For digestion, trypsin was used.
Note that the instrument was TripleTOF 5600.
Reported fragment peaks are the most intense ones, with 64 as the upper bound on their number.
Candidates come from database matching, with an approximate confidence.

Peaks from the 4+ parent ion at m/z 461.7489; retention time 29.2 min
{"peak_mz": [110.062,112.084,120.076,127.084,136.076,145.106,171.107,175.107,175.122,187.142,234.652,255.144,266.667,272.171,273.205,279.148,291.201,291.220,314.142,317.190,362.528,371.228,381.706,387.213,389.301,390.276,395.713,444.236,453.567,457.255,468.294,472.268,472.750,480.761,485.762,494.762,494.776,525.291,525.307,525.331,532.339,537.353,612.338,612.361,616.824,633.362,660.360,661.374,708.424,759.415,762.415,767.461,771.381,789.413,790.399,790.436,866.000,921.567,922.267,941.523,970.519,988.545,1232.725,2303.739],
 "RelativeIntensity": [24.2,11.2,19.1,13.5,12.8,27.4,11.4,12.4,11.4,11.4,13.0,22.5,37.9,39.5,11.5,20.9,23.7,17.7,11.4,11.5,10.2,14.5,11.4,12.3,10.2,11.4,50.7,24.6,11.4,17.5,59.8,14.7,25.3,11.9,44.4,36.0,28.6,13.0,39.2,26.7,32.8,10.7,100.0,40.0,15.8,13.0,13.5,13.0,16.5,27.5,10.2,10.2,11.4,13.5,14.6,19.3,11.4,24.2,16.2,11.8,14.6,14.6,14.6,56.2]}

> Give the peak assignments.
612.34 y6; 468.29 y4; 395.71 b4²⁺; 485.76 b6-H2O²⁺; 272.17 y2; 525.31 y5; 266.67 b2²⁺; 494.76 b6²⁺; 532.34 b2; 759.42 y7; 444.24 b5²⁺; 255.14 y2-NH3; 457.26 p-H2O⁴⁺; 616.82 b8²⁺; 970.52 b6-H2O; 234.65 y4²⁺; 661.37 b3; 175.12 y1

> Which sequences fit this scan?
[+144.1021]-K[+144.1021]DEEPTPFSGPVPR
Confidence in the match: firm, 99%
Also possible: n/a

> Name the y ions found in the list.
y1, y2, y4, y5, y6 and y7.